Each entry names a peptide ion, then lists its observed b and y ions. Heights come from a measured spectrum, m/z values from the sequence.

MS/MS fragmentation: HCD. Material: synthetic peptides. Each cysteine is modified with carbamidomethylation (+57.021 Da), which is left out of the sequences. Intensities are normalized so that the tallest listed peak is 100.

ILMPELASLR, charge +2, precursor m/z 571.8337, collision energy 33
175.119 10 y1
227.175 79 b2
288.203 2 y2
375.235 3 y3
393.229 45 y7 2+
446.272 20 y4
458.750 18 y8 2+
559.356 30 y5
688.399 10 y6
785.452 100 y7
916.492 35 y8
1029.576 22 y9

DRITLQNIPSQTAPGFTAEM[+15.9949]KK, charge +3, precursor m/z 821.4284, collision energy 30
147.113 15 y1
275.208 3 y2
364.208 5 b6 2+
385.219 3 b3
421.230 21 b7 2+
422.243 6 y3
477.772 12 b8 2+
486.267 3 b4
512.760 52 y9 2+
548.279 11 y10 2+
551.286 4 y4
599.351 11 b5
622.323 6 y5
684.367 5 b12 2+
719.886 4 b13 2+
723.371 11 y6
727.410 21 b6
754.874 21 y14 2+
841.453 61 b7
870.439 6 y7
870.457 6 b16 2+
954.537 100 b8
1024.513 74 y9
1095.550 15 y10
1138.621 5 b10
1196.598 6 y11
1266.680 5 b11
1438.765 6 b13
1508.741 5 y14

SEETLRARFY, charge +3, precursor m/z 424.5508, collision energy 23
182.081 1 y1
217.082 12 b2
329.150 1 y2
346.124 1 b3
356.698 1 y5 2+
413.240 1 y6 2+
463.764 10 y7 2+
528.285 100 y8 2+
545.786 1 b9 2+
556.288 1 y4
592.807 27 y9 2+

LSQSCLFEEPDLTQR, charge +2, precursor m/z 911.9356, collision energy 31
175.119 13 y1
201.123 5 b2
303.178 6 y2
329.182 7 b3
404.225 13 y3
416.214 6 b4
517.309 28 y4
576.245 9 b5
632.336 5 y5
689.329 3 b6
729.389 100 y6
836.397 3 b7
858.432 43 y7
965.440 3 b8
987.474 59 y8
1134.543 73 y9
1247.627 36 y10
1407.657 22 y11
1494.689 30 y12

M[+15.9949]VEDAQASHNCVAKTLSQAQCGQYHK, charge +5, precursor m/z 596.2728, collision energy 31
147.113 50 y1
247.111 52 b2
284.172 43 y2
316.661 8 y5 2+
376.154 20 b3
396.677 36 y6 2+
447.235 28 y3
460.706 11 y7 2+
491.181 12 b4
496.224 20 y8 2+
540.603 4 y14 3+
560.254 10 y9 2+
562.218 12 b5
575.294 16 y4
591.275 12 b16 3+
603.770 31 y10 2+
632.315 75 y5
660.312 16 y11 2+
710.670 9 y18 3+
710.836 23 y12 2+
739.681 16 y19 3+
763.360 27 y20 3+
774.883 12 y13 2+
792.346 100 y6
810.402 13 y14 2+
868.068 9 y23 3+
920.404 19 y7
991.441 16 y8
1029.473 34 b19 2+
1206.532 7 y10